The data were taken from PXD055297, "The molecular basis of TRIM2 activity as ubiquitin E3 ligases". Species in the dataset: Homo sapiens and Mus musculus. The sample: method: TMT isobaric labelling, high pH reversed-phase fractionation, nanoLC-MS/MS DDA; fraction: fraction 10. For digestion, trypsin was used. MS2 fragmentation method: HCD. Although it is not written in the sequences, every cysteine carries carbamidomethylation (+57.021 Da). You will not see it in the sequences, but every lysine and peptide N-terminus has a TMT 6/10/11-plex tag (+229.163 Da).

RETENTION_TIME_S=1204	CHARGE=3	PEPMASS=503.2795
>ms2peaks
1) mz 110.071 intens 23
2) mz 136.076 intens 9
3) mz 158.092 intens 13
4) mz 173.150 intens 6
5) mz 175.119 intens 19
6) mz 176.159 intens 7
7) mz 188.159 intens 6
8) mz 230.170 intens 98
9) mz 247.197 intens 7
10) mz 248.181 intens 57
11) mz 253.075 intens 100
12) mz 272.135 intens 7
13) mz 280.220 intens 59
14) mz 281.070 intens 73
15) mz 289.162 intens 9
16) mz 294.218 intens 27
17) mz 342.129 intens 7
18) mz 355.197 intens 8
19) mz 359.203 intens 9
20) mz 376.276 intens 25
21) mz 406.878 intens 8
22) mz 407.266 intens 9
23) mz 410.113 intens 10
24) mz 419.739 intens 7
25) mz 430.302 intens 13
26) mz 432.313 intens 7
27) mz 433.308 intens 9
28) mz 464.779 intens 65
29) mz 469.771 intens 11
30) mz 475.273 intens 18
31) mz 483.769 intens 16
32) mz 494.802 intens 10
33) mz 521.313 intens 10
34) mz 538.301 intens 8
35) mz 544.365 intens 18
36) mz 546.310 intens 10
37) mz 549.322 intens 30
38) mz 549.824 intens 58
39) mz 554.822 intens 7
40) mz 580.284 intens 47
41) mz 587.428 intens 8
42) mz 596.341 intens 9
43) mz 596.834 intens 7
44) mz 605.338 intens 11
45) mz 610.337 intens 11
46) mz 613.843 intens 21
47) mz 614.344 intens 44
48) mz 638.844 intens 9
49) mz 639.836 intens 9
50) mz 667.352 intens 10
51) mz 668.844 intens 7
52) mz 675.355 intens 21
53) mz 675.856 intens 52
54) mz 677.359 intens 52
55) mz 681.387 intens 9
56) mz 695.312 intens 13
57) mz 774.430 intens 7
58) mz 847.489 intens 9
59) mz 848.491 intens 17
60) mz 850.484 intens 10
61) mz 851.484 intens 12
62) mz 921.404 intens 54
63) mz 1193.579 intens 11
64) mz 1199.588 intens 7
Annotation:
y1 +R	175.119
y3 +GG	289.162
y5 +YQ	580.284
y6 +D	695.312
y8 +PE	921.404
b1 +K	587.428
b1 2+	294.218
b3 2+ +PE	407.266
b4 2+ +D	464.779
b5 2+ +Y	546.310
b6 2+ +Q	610.337
b7 2+ +G	638.844
y1-NH3	158.092
y3-NH3	272.135
int PED	342.129
Imm-Y	136.076
tag ion	230.170
Ranking: {"KPEDYQGGR": "confident, 99%"}
PTMs: only the fixed ones | Bonds covered: 7 of 8 | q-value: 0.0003 | Species: Mus musculus